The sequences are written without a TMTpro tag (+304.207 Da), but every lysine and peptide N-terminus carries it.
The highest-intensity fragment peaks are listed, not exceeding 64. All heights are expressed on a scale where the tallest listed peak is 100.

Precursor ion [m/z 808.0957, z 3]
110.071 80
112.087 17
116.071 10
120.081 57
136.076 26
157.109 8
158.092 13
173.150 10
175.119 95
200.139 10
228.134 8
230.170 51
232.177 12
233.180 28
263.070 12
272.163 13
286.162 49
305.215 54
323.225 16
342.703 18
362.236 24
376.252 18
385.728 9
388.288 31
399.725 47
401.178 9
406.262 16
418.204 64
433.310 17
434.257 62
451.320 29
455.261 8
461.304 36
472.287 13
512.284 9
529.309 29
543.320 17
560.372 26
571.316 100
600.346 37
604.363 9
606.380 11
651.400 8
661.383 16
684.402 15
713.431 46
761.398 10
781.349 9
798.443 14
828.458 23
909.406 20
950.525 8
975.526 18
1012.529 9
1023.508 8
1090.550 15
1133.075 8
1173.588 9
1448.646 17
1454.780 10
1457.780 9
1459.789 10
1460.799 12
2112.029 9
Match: GVVFNEMKGAFTDNER
Match probability: 99%
Runners-up: -
Formula: C94[13C]14H170N24[15N]4O32S
Error: +1.9 ppm
Share of listed intensity explained: 30%
Bond coverage: 8 of 15
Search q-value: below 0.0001
Neutral mass: 2421.265 Da
Order taken from the database: F4-E6, M7-K8, G9-A10, F11-D13, N14-E15
Peak identities:
112.087: Imm-R-NH3
120.081: Imm-F
157.109: y1-H2O
158.092: y1-NH3
175.119: y1
305.215: cleaved tag
362.236: b1
401.178: y3-NH3
418.204: y3
433.310: a2
461.304: b2
560.372: b3
781.349: y6
909.406: y8
950.525: b6

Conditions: Sample source (organism): Homo sapiens. Sample details: strain: LNCaP; material: nuclear lysate. The digest was prepared with trypsin. MS/MS on Orbitrap Exploris 480, fragmentation by HCD.